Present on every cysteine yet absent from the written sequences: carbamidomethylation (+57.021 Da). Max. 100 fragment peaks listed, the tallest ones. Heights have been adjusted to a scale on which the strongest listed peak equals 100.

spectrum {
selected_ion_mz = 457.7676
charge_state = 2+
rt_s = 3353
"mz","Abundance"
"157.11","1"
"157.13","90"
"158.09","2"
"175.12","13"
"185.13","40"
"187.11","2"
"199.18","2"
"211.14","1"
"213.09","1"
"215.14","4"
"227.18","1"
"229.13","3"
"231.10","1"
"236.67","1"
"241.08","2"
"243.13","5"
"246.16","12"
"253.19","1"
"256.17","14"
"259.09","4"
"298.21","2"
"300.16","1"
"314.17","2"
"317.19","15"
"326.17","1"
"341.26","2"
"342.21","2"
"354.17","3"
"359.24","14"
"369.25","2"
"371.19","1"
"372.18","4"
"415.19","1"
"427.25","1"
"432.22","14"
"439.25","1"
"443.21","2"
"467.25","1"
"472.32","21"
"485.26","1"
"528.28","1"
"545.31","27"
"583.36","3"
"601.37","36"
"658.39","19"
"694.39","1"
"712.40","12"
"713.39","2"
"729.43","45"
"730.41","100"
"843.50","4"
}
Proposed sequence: ALEELLAR [weak]; ALELELAR [very weak]
Two adjacent residues could be the other way round.
Precursor neutral mass: 913.521 Da
Peak annotations for the leading candidate: 730.41 y6+ | 157.13 a2+ | 185.13 b2+ | 601.37 y5+ | 472.32 y4+ | 359.24 y3+ | 175.12 y1+ | 712.40 y6-H2O+ | 246.16 y2+ | 243.13 internal LE | 215.14 internal LE-CO | 372.18 internal LEE | 259.09 internal EE | 843.50 y7+ | 354.17 internal LEE-H2O | 229.13 y2-NH3+ | 583.36 y5-H2O+ | 342.21 y3-NH3+ | 298.21 internal LLA | 314.17 b3+ | 241.08 internal EE-H2O | 443.21 b4+ | 199.18 internal LL-CO | 158.09 y1-NH3+ | 231.10 internal EE-CO | 157.11 y1-H2O+ | 485.26 internal LEEL | 236.67 y4++ | 227.18 internal LL
Looks chimeric with: ALALLDAAR, 2+, precursor 457.28. Ions: 256.17 b3+ | 317.19 y3+ | 369.25 b4+ | 432.22 y4+ | 545.31 y5+ | 658.39 y6+ | 729.43 y7+

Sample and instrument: The sample material stems from Moorella thermoacetica ATCC 39073. The digestion used trypsin. Note that the data were acquired on Orbitrap Fusion Lumos with HCD fragmentation.